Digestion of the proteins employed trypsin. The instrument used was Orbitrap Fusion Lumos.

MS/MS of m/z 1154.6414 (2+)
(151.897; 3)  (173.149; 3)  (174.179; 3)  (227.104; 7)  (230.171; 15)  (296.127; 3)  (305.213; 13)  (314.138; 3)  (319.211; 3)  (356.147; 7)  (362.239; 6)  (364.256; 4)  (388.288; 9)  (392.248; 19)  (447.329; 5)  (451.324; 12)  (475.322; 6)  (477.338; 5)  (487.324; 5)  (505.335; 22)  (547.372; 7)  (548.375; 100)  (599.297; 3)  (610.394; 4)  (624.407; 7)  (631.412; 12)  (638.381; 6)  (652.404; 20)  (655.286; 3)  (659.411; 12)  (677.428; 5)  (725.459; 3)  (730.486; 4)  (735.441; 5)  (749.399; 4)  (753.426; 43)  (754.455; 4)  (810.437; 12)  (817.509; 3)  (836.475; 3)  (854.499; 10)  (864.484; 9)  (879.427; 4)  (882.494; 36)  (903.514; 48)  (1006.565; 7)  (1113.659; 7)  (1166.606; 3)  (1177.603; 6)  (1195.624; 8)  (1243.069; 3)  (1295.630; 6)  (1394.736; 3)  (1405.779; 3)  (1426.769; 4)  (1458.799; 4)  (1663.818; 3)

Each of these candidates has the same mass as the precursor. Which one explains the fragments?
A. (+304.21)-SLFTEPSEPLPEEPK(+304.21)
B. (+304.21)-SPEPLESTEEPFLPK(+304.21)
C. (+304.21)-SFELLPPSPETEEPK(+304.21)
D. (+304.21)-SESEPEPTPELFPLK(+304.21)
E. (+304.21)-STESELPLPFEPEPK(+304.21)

Answer: A

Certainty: very strong, 99%
Ion assignments: 451.324 -> y1; 548.375 -> y2; 677.428 -> y3; 903.514 -> y5; 1113.659 -> y7; 1426.769 -> y10; 392.248 -> b1; 505.335 -> b2; 652.404 -> b3; 882.494 -> b5; 1195.624 -> b8; 1405.779 -> b10; 659.411 -> y3-H2O; 487.324 -> b2-H2O; 735.441 -> b4-H2O; 864.484 -> b5-H2O; 1177.603 -> b8-H2O; 364.256 -> a1; 477.338 -> a2; 624.407 -> a3; 854.499 -> a5; 227.104 -> EP internal; 296.127 -> EPS-H2O internal; 314.138 -> EPS internal; 356.147 -> PEE internal